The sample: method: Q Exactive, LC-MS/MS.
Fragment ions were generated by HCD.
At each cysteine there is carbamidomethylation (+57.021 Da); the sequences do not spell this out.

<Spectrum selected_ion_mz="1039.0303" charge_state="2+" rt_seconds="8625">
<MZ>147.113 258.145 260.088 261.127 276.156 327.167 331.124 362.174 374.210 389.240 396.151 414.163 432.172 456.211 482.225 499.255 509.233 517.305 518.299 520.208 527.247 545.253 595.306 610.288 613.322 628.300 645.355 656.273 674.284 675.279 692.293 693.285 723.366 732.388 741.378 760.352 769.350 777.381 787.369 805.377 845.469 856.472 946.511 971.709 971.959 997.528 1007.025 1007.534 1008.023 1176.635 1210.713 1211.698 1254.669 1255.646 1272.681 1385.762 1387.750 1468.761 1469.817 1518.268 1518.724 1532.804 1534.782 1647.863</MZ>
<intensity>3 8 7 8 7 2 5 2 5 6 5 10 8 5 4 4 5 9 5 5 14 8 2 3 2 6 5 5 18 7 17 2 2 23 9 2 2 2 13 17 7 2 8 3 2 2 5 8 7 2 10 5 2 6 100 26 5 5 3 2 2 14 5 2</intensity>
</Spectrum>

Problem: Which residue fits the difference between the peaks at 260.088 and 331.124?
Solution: The gap comes to 71.036. The residue that fits is alanine (A), residue mass 71.037.

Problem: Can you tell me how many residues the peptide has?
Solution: 20 amino acid residues.

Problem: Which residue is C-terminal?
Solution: Lysine (K).

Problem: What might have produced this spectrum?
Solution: SGDATLM(ox)LPTQTISQGAIEK
Estimated probability: 0.99
Also possible: none found

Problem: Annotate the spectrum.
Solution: 1272.681 y(12) | 1385.762 y(13) | 732.388 y(7) | 674.284 b(7)-H2O | 692.293 b(7) | 805.377 b(8) | 527.247 b(6)-H2O | 1532.804 y(14) | 787.369 b(8)-H2O | 414.163 b(5)-H2O | 741.378 b(8)-CH4SO | 545.253 b(6) | 258.145 y(2)-H2O | 261.127 int. LM(ox) | 1007.534 precursor-CH4SO^2+ iso1 | 432.172 b(5) | 946.511 y(9) | 845.469 y(8) | 260.088 b(3) | 276.156 y(2) | 1255.646 y(12)-NH3 | 389.240 y(3) | 374.210 int. LM(ox)L | 645.355 y(6) | 1007.025 precursor-CH4SO^2+ | 331.124 b(4) | 147.113 y(1) | 362.174 int. TLM(ox) | 1254.669 y(12)-H2O | 327.167 int. PTQ | 777.381 a(8)